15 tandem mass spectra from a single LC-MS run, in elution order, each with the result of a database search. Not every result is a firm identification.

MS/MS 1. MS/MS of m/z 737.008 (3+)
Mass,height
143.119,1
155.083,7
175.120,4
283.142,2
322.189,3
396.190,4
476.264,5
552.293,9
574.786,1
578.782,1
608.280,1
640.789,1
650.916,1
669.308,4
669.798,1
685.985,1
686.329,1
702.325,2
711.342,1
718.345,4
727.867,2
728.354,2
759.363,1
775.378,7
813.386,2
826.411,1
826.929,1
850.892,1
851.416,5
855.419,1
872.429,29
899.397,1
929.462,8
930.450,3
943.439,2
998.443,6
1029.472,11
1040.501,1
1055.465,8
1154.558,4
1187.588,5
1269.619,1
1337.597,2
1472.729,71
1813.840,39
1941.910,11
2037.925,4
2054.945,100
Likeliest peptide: RGPP[Oxidation]GAP[Oxidation]GEM[Oxidation]GPQGPP[Oxidation]GEPGFR
Confidence: unlikely, 35%
Other contenders: something else, likely, 65%
Fragment annotation: 175.120 = y1, 283.142 = int(GPQ), 322.189 = y2, 396.190 = int(QGPP[Oxidation]), 476.264 = y4, 552.293 = b6, 640.789 = b13(2+), 669.308 = b14(2+), 775.378 = y7, 851.416 = b9, 872.429 = y8, 929.462 = y9, 998.443 = b10, 1055.465 = b11, 1154.558 = y11, 1337.597 = b14

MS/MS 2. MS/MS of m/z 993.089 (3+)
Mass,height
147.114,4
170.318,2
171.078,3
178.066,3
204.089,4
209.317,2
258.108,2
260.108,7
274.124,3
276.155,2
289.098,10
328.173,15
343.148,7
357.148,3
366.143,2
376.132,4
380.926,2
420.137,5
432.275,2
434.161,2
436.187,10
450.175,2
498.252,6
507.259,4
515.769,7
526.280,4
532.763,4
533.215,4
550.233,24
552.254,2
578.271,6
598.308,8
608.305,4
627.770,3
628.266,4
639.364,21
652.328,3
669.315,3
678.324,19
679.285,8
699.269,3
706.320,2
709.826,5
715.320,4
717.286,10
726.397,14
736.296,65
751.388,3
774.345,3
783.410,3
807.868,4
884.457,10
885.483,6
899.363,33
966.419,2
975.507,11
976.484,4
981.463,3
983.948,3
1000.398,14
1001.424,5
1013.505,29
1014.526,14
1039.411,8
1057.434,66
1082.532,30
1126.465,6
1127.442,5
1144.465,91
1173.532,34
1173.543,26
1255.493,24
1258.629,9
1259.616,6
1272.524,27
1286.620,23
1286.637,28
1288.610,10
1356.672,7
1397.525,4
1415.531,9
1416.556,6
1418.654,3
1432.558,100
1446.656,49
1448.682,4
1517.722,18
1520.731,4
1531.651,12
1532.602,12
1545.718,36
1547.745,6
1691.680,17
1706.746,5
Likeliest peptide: NGRPTLSGTEC[Carbamidomethyl]LC[Carbamidomethyl]VC[Carbamidomethyl]QSGTYGENC[Carbamidomethyl]EK
Confidence: confident, 99%
Share of listed intensity explained: 73% | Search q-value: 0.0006 | From protein: Complement component C6 (C6, P13671) | Location: 529-554 | Peptide ends: one end was not made by the enzyme | Order not shown by the fragments: N1-R3, P4-T5
Fragment annotation: 147.114 = y1, 260.108 = int(C[Carbamidomethyl]V), 274.124 = int(C[Carbamidomethyl]L), 276.155 = y2, 289.098 = int(C[Carbamidomethyl]Q), 328.173 = b3, 376.132 = int(C[Carbamidomethyl]QS), 420.137 = int(C[Carbamidomethyl]VC[Carbamidomethyl]), 436.187 = y3, 450.175 = y7(2+), 498.252 = b10-H2O(2+), 507.259 = b10(2+), 526.280 = b5, 533.215 = y4-NH3, 550.233 = y4, 578.271 = b11-H2O(2+), 627.770 = y11-H2O(2+), 628.266 = y11-H2O(2+) M+1, 639.364 = b6, 679.285 = y5, 715.320 = b13-NH3(2+), 726.397 = b7, 736.296 = y6, 783.410 = b8, 884.457 = b9, 899.363 = y7, 1000.398 = y8, 1013.505 = b10, 1039.411 = y9-H2O, 1057.434 = y9, 1126.465 = y10-H2O, 1127.442 = y10-NH3, 1144.465 = y10, 1173.532 = b11, 1255.493 = y11-NH3, 1258.629 = a12, 1272.524 = y11, 1286.620 = b12, 1415.531 = y12-NH3, 1418.654 = a13, 1432.558 = y12, 1446.656 = b13, 1517.722 = a14, 1531.651 = y13, 1545.718 = b14, 1691.680 = y14

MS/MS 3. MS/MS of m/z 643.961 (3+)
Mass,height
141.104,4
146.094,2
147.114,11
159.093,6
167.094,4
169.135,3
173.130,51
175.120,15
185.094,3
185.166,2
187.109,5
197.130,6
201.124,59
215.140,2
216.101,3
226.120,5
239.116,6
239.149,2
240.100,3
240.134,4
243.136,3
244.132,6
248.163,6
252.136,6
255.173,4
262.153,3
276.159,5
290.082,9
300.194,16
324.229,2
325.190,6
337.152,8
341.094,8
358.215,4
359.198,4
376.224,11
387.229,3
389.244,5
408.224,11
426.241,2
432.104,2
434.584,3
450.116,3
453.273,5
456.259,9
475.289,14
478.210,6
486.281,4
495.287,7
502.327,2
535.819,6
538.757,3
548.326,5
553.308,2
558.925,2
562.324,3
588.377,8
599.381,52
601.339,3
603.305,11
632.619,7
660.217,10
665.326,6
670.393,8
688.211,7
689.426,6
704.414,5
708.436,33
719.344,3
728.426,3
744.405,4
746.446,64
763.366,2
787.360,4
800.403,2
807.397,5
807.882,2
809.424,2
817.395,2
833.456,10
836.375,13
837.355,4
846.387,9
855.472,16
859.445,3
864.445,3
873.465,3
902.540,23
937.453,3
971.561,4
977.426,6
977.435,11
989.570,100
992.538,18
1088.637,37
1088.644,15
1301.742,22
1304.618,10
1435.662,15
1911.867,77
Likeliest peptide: QQTHMLDVMQDH[Carbamidomethyl]FSR
Confidence: possible, 40%
Other contenders: something else, possible, 60%
Fragment annotation: 175.120 = y1, 239.116 = b2-H2O, 240.100 = b2-NH3, 262.153 = y2, 478.210 = b4-NH3, 538.757 = y8(2+), 603.305 = y4, 836.375 = b7-H2O, 837.355 = b7-NH3, 846.387 = y6, 977.426 = y7, 1304.618 = y10, 1435.662 = y11

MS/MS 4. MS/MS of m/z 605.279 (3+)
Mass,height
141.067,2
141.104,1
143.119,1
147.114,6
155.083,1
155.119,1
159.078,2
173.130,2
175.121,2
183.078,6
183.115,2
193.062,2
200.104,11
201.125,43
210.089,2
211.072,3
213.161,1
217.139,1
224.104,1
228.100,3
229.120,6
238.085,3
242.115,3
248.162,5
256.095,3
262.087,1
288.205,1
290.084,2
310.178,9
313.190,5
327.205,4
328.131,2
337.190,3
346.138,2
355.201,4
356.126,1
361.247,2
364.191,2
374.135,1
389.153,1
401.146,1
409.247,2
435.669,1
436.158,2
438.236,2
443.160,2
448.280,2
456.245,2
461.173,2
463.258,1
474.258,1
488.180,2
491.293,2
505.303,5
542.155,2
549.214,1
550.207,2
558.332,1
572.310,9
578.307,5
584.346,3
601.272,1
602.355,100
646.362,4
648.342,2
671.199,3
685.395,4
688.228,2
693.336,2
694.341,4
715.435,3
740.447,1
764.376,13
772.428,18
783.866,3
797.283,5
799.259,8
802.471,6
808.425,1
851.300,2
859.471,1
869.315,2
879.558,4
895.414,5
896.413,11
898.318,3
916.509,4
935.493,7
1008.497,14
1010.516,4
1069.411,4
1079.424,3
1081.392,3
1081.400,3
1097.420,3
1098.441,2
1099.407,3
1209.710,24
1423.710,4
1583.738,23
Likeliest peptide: DIC[Carbamidomethyl]EEQVNSLPGSITK, carrying an aluminium ion in place of three protons (+23.958 Da) at an undetermined site
Confidence: probable, 90%
From protein: Complement C3 (C3, P01024) | Location: 1156-1171
Fragment annotation: 147.114 = y1, 155.083 = int(PG), 201.125 = a2, 224.104 = int(PGS-H2O), 229.120 = b2, 242.115 = int(PGS), 248.162 = y2, 355.201 = int(SLPG), 361.247 = y3, 389.153 = b3, 448.280 = y4, 456.245 = int(PGSIT), 505.303 = y5, 542.155 = b4, 584.346 = y6-H2O, 602.355 = y6, 671.199 = b5, 715.435 = y7, 799.259 = b6, 802.471 = y8, 898.318 = b7, 916.509 = y9, 1081.392 = b9-H2O, 1099.407 = b9

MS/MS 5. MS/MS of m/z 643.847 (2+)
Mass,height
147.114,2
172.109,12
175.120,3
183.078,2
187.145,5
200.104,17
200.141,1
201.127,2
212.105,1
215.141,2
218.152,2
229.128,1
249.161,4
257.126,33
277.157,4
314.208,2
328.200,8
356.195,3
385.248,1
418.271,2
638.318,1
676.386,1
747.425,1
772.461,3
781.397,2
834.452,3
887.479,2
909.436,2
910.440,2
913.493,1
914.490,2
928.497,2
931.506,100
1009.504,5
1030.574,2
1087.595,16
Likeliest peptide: [Carbamidomethyl]-AAGVPSATITWR
Confidence: likely, 65%
Other contenders: something else, unlikely, 35%
Fragment annotation: 172.109 = a2, 175.120 = y1, 187.145 = int(TI-CO), 200.104 = b2, 215.141 = int(TI), 229.128 = a3, 257.126 = b3, 328.200 = a4, 356.195 = b4, 676.386 = y5, 747.425 = y6, 834.452 = y7, 913.493 = y8-H2O, 931.506 = y8, 1030.574 = y9, 1087.595 = y10

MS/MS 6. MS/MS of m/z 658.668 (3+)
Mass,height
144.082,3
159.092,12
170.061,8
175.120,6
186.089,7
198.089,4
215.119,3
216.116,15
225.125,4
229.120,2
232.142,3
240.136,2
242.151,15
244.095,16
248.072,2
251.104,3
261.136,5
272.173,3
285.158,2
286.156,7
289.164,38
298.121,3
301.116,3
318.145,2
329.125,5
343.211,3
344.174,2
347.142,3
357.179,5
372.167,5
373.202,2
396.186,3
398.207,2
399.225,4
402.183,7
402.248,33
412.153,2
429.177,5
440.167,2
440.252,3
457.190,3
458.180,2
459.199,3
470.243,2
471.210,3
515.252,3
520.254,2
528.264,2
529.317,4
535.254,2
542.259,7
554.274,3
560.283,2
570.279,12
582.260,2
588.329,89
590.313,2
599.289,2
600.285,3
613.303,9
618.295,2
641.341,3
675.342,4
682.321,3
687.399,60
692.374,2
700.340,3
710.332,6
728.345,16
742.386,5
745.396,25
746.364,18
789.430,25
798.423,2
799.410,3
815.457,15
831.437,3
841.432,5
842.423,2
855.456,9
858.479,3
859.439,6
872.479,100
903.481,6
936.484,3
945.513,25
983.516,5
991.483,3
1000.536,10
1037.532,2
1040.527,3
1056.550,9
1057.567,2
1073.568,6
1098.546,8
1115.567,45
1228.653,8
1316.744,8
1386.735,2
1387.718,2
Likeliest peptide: IQC[Carbamidomethyl]SVSALN[Deamidated]QGQVWIGGR
Confidence: confident, 98%
Share of listed intensity explained: 64% | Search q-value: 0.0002 | From protein: Bone marrow proteoglycan (PRG2, P13727) | Location: 145-162 | Order not shown by the fragments: I1-Q2, S4-A7
Fragment annotation: 159.092 = immonium W, 175.120 = y1, 186.089 = int(QG), 225.125 = b2-NH3, 229.120 = int(LN[Deamidated]), 232.142 = y2, 242.151 = b2, 244.095 = int(N[Deamidated]Q), 248.072 = int(C[Carbamidomethyl]S), 285.158 = int(GQV), 286.156 = y5-NH3(2+), 289.164 = y3, 301.116 = int(N[Deamidated]QG), 347.142 = int(C[Carbamidomethyl]SV), 357.179 = int(LN[Deamidated]Q), 402.183 = b3, 402.248 = y4, 429.177 = int(N[Deamidated]QGQ), 471.210 = b4-H2O, 570.279 = b5-H2O, 588.329 = y5, 687.399 = y6, 728.345 = b7-H2O, 815.457 = y7, 841.432 = b8-H2O, 855.456 = y8-NH3, 859.439 = b8, 872.479 = y8, 983.516 = y9-NH3, 1000.536 = y9, 1098.546 = y10-NH3, 1115.567 = y10, 1228.653 = y11

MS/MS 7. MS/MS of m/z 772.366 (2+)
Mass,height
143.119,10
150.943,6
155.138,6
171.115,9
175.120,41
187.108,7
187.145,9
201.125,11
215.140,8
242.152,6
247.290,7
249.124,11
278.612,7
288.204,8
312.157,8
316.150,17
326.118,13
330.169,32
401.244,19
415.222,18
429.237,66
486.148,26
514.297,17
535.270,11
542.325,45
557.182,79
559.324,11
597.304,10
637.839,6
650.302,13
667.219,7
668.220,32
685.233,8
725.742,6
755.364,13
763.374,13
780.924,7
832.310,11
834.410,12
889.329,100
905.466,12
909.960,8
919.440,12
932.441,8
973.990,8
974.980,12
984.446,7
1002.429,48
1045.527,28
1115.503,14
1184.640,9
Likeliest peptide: ITDVIIGFQAC[Carbamidomethyl]C[Trioxidation]R
Confidence: probable, 90%
Share of listed intensity explained: 67% | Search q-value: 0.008 | From protein: Myosin-9 (MYH9, P35579) | Location: 779-791 | Order not shown by the fragments: I1-T2
Fragment annotation: 143.119 = int(IG-CO), 171.115 = int(IG), 175.120 = y1, 187.145 = a2, 215.140 = b2, 312.157 = b3-H2O, 316.150 = int(TDV), 326.118 = y2, 330.169 = b3, 401.244 = a4, 429.237 = b4, 486.148 = y3, 542.325 = b5, 557.182 = y4, 668.220 = y5-NH3, 685.233 = y5, 763.374 = precursor-H2O(2+), 832.310 = y6, 889.329 = y7, 1002.429 = y8, 1115.503 = y9

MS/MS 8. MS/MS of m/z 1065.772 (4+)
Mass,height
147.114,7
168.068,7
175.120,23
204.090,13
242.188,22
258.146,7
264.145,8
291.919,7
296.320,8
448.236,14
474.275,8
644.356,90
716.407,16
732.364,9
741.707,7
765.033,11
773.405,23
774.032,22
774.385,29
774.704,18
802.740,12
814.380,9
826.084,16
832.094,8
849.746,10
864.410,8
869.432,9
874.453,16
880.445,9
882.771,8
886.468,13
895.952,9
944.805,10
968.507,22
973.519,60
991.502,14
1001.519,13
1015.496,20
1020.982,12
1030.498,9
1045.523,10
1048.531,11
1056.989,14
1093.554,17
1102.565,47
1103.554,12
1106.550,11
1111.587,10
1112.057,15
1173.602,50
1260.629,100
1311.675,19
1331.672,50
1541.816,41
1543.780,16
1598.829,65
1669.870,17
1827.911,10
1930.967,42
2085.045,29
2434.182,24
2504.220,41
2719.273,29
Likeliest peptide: KLS[Phospho]YEIPTEEGGDRYPLPGHLASAGPLASAESLEPVSWR
Confidence: probable, 90%
Share of listed intensity explained: 63% | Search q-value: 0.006 | From protein: Tensin-2 (TNS2, Q63HR2) | Location: 843-881 | Order not shown by the fragments: K1-L2, S3-I6, P7-H20, P26-L27, P35-V36, S37-W38
Fragment annotation: 175.120 = y1, 242.188 = b2, 448.236 = y3, 474.275 = b4-H3PO4, 644.356 = y5, 716.407 = b6-H3PO4, 773.405 = y6, 774.032 = b20(3+), 814.380 = b6, 864.410 = b23(3+), 886.468 = y7, 973.519 = y8, 1102.565 = y9, 1173.602 = y10, 1260.629 = y11, 1331.672 = y12, 1541.816 = y14, 1598.829 = y15, 1669.870 = y16, 1827.911 = y18, 1930.967 = b17-H3PO4, 2085.045 = b19-H3PO4, 2504.220 = b22, 2719.273 = b25

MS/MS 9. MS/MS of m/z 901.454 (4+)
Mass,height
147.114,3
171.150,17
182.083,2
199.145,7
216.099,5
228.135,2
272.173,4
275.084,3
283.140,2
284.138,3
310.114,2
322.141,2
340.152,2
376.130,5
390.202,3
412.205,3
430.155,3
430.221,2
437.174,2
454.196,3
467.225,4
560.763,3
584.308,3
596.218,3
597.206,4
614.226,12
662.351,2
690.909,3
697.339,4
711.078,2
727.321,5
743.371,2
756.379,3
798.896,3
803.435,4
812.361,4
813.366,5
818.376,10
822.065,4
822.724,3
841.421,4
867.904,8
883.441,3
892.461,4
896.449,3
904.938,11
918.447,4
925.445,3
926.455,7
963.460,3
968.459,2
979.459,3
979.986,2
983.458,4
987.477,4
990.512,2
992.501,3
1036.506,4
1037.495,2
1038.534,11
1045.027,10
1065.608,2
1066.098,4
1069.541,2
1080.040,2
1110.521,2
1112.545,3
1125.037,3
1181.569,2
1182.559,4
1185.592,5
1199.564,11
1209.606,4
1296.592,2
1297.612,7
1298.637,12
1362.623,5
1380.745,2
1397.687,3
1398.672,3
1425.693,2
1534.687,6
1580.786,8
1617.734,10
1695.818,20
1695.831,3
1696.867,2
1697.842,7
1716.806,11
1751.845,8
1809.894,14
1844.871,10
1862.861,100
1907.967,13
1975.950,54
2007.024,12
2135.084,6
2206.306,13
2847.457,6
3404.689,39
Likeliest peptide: VVGGEDAKPGQFPWQVVLN[Deamidated]GKVDAFC[Carbamidomethyl]GGSIVNEK
Confidence: confident, 98%
Share of listed intensity explained: 30% | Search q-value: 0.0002 | From protein: Coagulation factor IX (F9, P00740) | Location: 227-260 | Order not shown by the fragments: G3-A7, P9-Q11, P13-W14, G20-V22, G27-V31, N32-E33
Fragment annotation: 147.114 = y1, 171.150 = a2, 199.145 = b2, 275.084 = int(C[Carbamidomethyl]GG), 283.140 = int(PGQ), 390.202 = y3, 756.379 = b8, 798.896 = b15(2+), 803.435 = y8, 892.461 = b10-H2O, 896.449 = y17-NH3(2+), 904.938 = y17(2+), 963.460 = y9, 992.501 = y27(3+), 1038.534 = b11, 1110.521 = y10, 1181.569 = y11, 1185.592 = b12, 1209.606 = y22(2+), 1296.592 = y12, 1580.786 = y15, 1695.818 = y16, 1695.831 = b16, 1907.967 = b18, 2007.024 = y19, 2135.084 = y20, 2847.457 = y26, 3404.689 = y32

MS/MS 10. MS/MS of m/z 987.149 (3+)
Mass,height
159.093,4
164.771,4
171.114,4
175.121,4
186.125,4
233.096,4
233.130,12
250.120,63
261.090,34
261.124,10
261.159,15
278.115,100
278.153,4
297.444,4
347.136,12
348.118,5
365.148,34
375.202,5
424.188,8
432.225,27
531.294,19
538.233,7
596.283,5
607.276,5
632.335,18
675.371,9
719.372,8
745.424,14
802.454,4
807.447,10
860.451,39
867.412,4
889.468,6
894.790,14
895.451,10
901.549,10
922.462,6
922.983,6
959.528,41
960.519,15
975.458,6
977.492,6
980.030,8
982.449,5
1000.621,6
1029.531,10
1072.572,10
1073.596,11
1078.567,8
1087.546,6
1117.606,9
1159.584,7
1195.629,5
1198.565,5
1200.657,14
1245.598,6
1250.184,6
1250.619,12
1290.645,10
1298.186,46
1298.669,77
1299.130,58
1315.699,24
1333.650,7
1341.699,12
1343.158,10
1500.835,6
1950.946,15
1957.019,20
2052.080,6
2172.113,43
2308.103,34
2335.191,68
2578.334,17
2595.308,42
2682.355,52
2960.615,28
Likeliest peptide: NYSPYYNTIDDLK[Carbamidomethyl]DQIVDLTVGNNK
Confidence: likely, 70%
Other contenders: something else, unlikely, 30%
Fragment annotation: 233.130 = int(PY-CO), 250.120 = a2, 261.090 = b2-NH3, 261.124 = int(PY), 261.159 = y2, 278.115 = b2, 347.136 = b3-H2O, 348.118 = b3-NH3, 365.148 = b3, 375.202 = y3, 424.188 = int(PYY), 432.225 = y4, 531.294 = y5, 538.233 = int(PYYN), 632.335 = y6, 745.424 = y7, 807.447 = y14(2+), 860.451 = y8, 894.790 = y23(3+), 922.462 = y16(2+), 959.528 = y9, 1029.531 = y18(2+), 1159.584 = y20-NH3(2+), 1200.657 = y11, 1298.669 = y12-NH3, 1315.699 = y12, 1341.699 = y23(2+), 1500.835 = y13, 1957.019 = y17, 2172.113 = y19, 2335.191 = y20, 2595.308 = y22, 2682.355 = y23

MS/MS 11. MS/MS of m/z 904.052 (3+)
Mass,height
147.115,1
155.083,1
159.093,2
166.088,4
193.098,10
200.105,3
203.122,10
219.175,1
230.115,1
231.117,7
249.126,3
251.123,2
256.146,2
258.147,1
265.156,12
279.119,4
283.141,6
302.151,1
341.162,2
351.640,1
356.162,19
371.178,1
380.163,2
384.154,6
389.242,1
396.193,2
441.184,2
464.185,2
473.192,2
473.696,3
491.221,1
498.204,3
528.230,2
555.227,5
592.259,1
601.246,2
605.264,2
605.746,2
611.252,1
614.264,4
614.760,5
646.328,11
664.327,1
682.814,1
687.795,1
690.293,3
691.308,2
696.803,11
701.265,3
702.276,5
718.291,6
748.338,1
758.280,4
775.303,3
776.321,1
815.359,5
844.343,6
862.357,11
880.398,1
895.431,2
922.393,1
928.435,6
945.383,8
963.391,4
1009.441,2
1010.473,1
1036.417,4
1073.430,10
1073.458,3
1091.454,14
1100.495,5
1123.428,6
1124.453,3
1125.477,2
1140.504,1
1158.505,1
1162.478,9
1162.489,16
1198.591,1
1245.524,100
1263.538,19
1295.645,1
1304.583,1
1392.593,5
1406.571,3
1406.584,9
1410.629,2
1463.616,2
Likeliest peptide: [Carbamidomethyl]-C[Carbamidomethyl]PINC[Carbamidomethyl]LLGDFGPWSDC[Carbamidomethyl]DPC[Carbamidomethyl]IEK
Confidence: unlikely, 35%
Other contenders: something else, likely, 65%
Fragment annotation: 147.115 = y1, 159.093 = immonium W, 258.147 = y2-H2O, 389.242 = y3, 646.328 = y5, 702.276 = b5, 815.359 = b6, 928.435 = b7, 1036.417 = y8, 1100.495 = b9, 1304.583 = b11, 1406.571 = y11, 1463.616 = y12

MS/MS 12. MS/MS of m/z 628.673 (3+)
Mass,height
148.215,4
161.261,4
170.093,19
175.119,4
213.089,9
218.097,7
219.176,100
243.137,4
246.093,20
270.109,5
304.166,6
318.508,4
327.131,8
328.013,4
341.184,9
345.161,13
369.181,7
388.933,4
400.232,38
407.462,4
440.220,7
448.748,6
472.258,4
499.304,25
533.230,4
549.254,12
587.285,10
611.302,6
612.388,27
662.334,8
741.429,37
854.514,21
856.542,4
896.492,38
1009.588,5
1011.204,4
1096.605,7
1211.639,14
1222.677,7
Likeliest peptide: [Carbamidomethyl]-GMVFGIPDGVLELVPQR
Confidence: likely, 70%
Other contenders: something else, unlikely, 30%
Fragment annotation: 175.119 = y1, 213.089 = int(PD), 218.097 = a2, 243.137 = int(LE), 246.093 = b2, 270.109 = int(PDG), 304.166 = int(VFG), 345.161 = b3, 369.181 = int(PDGV), 400.232 = y3, 499.304 = y4, 549.254 = b5, 611.302 = int(PDGVLE), 612.388 = y5, 662.334 = b6, 741.429 = y6, 854.514 = y7, 1222.677 = y11

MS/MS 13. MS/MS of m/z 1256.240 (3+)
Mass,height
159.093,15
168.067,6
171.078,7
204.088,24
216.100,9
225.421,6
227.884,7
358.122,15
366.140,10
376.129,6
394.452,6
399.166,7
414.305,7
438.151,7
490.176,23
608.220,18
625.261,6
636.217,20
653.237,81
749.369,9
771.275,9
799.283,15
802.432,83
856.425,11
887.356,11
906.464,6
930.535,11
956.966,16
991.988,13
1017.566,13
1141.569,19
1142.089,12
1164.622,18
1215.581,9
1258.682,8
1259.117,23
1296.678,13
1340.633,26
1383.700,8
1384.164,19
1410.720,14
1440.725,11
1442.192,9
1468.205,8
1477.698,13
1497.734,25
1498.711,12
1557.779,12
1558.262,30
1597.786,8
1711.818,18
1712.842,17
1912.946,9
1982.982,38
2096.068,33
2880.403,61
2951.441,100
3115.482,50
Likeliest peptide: [Carbamidomethyl]-GTC[Carbamidomethyl]NYYANSYSFWLATVDVSDMFSKPQSETLK
Confidence: likely, 70%
Other contenders: something else, unlikely, 30%
Fragment annotation: 159.093 = immonium W, 216.100 = b2, 358.122 = b3-H2O, 376.129 = b3, 490.176 = b4, 636.217 = b5-NH3, 653.237 = b5, 749.369 = y13(2+), 799.283 = b6-NH3, 802.432 = y7, 856.425 = y15(2+), 930.535 = y8, 991.988 = y18(2+), 1017.566 = y9, 1141.569 = y20(2+), 1164.622 = y10, 1410.720 = y12, 1497.734 = y13, 1711.818 = y15, 1982.982 = y18, 2096.068 = y19, 2880.403 = y25, 2951.441 = y26

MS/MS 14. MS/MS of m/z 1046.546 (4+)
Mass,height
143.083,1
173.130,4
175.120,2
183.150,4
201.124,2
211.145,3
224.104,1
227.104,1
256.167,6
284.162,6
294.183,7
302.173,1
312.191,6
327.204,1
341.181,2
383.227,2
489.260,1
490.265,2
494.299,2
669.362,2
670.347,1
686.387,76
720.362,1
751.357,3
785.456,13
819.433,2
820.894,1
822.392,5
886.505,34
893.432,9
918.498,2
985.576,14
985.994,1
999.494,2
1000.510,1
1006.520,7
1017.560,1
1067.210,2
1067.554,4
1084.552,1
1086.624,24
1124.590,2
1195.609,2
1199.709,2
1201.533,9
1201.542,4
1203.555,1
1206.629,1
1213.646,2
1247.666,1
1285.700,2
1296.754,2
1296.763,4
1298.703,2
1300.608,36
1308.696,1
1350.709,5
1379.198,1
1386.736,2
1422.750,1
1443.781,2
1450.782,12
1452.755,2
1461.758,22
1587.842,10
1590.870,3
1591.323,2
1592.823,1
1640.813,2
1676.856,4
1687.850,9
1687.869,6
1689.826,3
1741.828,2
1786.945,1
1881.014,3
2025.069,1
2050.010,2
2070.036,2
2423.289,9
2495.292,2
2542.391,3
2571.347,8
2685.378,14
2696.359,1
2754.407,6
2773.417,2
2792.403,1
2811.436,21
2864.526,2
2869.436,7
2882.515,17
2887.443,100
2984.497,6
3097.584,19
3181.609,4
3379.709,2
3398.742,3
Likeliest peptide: VTTVASHTSDSDVPSGVTEVVVK[Methyl]LFDSDPITVTVPVEVSR
Confidence: unlikely, 30%
Other contenders: something else, likely, 70%
Fragment annotation: 173.130 = a2, 175.120 = y1, 183.150 = int(PI-CO), 201.124 = b2, 211.145 = int(PI), 284.162 = b3-H2O, 302.173 = b3, 341.181 = int(VPSG), 383.227 = b4-H2O, 490.265 = y4, 669.362 = y6-NH3, 686.387 = y6, 785.456 = y7, 820.894 = b17(2+), 886.505 = y8, 985.576 = y9, 1084.552 = b22(2+), 1086.624 = y10, 1199.709 = y11, 1201.533 = b12, 1296.754 = y12, 1300.608 = b13, 1741.828 = b18, 2423.289 = b24, 2685.378 = b26, 2754.407 = b27-H2O, 2869.436 = b28-H2O, 2887.443 = b28, 2984.497 = b29, 3097.584 = b30, 3181.609 = b31-NH3, 3398.742 = b33

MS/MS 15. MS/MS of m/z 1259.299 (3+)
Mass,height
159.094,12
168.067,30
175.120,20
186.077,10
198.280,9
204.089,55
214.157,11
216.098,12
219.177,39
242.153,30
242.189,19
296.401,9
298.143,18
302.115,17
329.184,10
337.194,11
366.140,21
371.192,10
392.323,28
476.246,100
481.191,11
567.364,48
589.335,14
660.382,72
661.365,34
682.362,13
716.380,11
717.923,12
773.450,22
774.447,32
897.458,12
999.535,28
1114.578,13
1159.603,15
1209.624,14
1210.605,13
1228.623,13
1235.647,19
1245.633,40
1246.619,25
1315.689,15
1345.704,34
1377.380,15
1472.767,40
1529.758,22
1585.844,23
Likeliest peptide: WDIPGIFVASVEAGSPAEFSQLQVDDEIIAINNTK as its M+2 isotope
Confidence: possible, 55%
Other contenders: WDIPGIFVASVEAGSPAEFSQ[Deamidated]LQVDDEIIAINNTK as its M+1 isotope, unlikely, 30%
Deamidation and a 13C precursor both add about 1 Da.
From protein: LIM domain only protein 7 (LMO7, Q8WWI1) | Location: 1061-1095
Fragment annotation (top candidate): 159.094 = immonium W, 216.098 = int(AGS), 298.143 = int(PAE), 302.115 = b2, 329.184 = int(SQL), 476.246 = y4, 589.335 = y5, 682.362 = b6, 773.450 = y7, 774.447 = y7 M+1, 999.535 = b9, 1114.578 = y20-NH3(2+), 1228.623 = y11-NH3, 1245.633 = y11, 1472.767 = y13, 1529.758 = b15, 1585.844 = y14

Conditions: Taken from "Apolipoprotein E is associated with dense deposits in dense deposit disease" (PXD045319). Source species: Homo sapiens. The study compares the glomerular proteome of two forms of C3 glomerulopathy, dense deposit disease and C3 glomerulonephritis, to explain why deposits appear dense only in dense deposit disease. Glomeruli were laser-microdissected from kidney biopsies of patient cases and controls and analysed by label-free LC-MS/MS. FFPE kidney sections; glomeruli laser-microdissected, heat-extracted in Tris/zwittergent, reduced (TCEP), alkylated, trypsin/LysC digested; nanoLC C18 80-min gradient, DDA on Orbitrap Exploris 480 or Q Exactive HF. Experimental condition: material: laser-microdissected glomeruli (FFPE kidney biopsy); clinical group: C3 glomerulonephritis. Protein digestion was performed with trypsin.